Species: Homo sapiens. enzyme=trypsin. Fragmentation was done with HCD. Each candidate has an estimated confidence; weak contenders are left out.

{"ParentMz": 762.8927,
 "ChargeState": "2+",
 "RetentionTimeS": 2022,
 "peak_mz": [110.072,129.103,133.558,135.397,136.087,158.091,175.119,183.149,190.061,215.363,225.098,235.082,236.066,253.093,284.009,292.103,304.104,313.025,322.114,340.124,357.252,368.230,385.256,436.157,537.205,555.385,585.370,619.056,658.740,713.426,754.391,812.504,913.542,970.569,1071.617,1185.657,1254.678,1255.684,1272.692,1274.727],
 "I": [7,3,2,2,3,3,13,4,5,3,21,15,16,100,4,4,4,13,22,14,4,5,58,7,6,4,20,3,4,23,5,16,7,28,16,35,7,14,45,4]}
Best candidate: DHSNTGTVQTVPLR - 0.99
Modified residues: none; Molecular formula: C63H105N21O23; Calculated monoisotopic mass: 1523.7692 Da; Matched intensity: 82%; Cleavages seen: 10 of 13; Taxon: Homo sapiens; Observed mass: 1523.771 Da; Residues the ladder does not order: D1-H2, T10-V11, P12-L13
Peak identities: H immonium at 110.072 | y1-NH3 at 158.091 | y1 at 175.119 | a2 at 225.098 | b2-H2O at 235.082 | b2 at 253.093 | b3-H2O at 322.114 | b3 at 340.124 | y3-NH3 at 368.230 | y3 at 385.256 | b4-H2O at 436.157 | b5-H2O at 537.205 | y5 at 585.370 | y6 at 713.426 | y7 at 812.504 | y8 at 913.542 | y9 at 970.569 | y10 at 1071.617 | y11 at 1185.657 | y12-H2O at 1254.678 | y12 at 1272.692